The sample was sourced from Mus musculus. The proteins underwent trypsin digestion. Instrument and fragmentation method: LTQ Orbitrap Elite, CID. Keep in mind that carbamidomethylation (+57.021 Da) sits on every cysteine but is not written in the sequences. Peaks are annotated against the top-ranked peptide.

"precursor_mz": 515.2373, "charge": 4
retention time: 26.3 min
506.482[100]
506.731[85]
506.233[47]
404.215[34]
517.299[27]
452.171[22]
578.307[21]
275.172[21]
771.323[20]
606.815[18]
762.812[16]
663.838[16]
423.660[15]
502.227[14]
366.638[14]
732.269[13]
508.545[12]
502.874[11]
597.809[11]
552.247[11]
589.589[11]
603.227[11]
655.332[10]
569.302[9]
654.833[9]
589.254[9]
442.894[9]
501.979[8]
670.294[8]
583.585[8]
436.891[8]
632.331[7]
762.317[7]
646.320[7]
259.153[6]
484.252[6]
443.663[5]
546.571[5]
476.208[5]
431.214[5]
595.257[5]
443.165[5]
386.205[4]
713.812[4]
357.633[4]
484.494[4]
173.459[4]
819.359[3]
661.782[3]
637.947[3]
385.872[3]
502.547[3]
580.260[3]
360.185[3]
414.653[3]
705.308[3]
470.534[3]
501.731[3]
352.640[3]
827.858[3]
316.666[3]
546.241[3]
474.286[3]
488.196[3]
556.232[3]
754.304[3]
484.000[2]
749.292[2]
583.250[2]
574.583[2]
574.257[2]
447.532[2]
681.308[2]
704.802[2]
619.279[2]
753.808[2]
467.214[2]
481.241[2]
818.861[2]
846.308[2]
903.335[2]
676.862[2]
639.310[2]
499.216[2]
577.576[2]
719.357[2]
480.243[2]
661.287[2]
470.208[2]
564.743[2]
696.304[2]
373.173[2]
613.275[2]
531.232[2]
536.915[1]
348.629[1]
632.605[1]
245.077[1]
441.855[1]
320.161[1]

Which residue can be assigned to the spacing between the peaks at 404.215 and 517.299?
The two peaks differ by 113.084; this matches leucine or isoleucine (L/I), residue mass 113.084.

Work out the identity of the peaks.
mz,ion
275.172,y3
404.215,y4
517.299,y5
259.153,y5++
632.331,y6
316.666,y6++
719.357,y7
360.185,y7++
578.307,y11++
385.872,y11+++
606.815,y12++
663.838,y13++
442.894,y13+++
373.173,b3
488.196,b4
603.227,b5
732.269,b6
366.638,b6++
846.308,b7
423.660,b7++
903.335,b8
452.171,b8++
564.743,b10++
613.275,b11++
670.294,b12++
713.812,b13++
476.208,b13+++
771.323,b14++
827.858,b15++
552.247,b15+++
595.257,b16+++
637.947,b18+++
386.205,y4-H2O
569.302,y11-H2O++
597.809,y12-H2O++
654.833,y13-H2O++
357.633,b6-H2O++
414.653,b7-H2O++
443.165,b8-H2O++
556.232,b10-NH3++
661.287,b12-H2O++
661.782,b12-NH3++
704.802,b13-H2O++
762.317,b14-H2O++
762.812,b14-NH3++
818.861,b15-H2O++
819.359,b15-NH3++
245.077,int DE
639.310,int PKPNSD
443.663,b8-H2O++ M+1
655.332,y13-H2O++ M+1
705.308,b13-H2O++ M+1

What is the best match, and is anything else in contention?
KDEDDENGPKPNSDLEAGK
Match confidence: 99%
Alternatives: none

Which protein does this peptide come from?
Sodium channel protein type 2 subunit alpha (Scn2a, B1AWN6), residues 42 to 60.

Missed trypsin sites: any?
The count is 1, after K1.

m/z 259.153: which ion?
m/z 259.153 is labelled y5++, which refers to the last 5 residues (LEAGK), charge 2+.

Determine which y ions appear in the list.
y3, y4, y5, y6, y7, y11, y12 and y13.